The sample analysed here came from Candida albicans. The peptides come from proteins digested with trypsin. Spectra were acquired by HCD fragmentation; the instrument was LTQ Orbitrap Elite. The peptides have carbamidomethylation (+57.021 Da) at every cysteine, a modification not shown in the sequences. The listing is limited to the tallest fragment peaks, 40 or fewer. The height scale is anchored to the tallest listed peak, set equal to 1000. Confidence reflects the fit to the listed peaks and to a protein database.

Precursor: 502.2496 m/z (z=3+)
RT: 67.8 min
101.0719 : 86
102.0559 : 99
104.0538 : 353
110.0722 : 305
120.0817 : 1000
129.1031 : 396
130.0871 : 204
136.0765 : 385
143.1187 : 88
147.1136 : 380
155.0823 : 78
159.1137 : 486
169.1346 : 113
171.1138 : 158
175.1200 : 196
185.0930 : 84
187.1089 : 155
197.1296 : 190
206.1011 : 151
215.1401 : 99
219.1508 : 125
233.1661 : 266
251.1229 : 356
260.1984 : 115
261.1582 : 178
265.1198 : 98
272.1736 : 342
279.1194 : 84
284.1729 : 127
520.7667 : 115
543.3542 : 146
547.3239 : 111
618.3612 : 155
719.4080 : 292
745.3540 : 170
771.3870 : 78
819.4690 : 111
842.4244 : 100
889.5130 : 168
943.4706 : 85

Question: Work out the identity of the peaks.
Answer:
- 101.0719: Q immonium
- 102.0559: E immonium
- 104.0538: M immonium
- 110.0722: H immonium
- 120.0817: F immonium
- 129.1031: y1-H2O
- 130.0871: y1-NH3
- 147.1136: y1
- 251.1229: a2
- 279.1194: b2
- 284.1729: y2
- 520.7667: y9^2
- 771.3870: y6
- 842.4244: y7
- 943.4706: y8

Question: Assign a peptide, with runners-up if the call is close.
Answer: {"MFVSPTAEVMQHK": "99%"}
Probable second peptide in the scan: IGITASALTR, 2+, precursor 501.80. Ions: b2 171.1138, y1 175.1200, y5 547.3239, y6 618.3612, y7 719.4080, y9 889.5130